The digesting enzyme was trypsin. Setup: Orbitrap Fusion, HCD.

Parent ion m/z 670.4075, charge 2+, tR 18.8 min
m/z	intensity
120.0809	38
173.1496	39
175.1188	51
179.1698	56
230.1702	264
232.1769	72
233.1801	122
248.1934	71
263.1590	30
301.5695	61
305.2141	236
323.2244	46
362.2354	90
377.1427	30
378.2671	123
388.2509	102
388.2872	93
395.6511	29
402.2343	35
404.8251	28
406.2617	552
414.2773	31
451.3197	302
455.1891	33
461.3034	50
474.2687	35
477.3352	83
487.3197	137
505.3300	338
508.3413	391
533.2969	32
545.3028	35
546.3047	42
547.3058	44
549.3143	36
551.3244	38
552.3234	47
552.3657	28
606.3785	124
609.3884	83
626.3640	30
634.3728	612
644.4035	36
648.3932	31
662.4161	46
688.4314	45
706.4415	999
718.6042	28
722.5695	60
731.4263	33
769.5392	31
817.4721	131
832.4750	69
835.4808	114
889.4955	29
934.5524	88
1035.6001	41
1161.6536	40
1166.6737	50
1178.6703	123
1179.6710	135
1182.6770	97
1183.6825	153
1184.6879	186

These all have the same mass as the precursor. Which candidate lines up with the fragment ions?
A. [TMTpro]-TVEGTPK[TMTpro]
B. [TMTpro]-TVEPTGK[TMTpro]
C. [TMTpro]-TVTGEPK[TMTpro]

(B)
b and y ion matches: 8 for A, 12 for B and 7 for C.

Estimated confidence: 99%
Annotated peaks:
ion	m/z
cleaved tag	305.21
a1	378.27
b1	406.26
y1	451.32
a2	477.34
b2-18	487.32
b2	505.33
y2	508.34
a3	606.38
y3	609.39
b3	634.37
y4-18	688.43
y4	706.44
b4	731.43
y5-18	817.47
b5	832.48
y5	835.48
b6	889.50
y6	934.55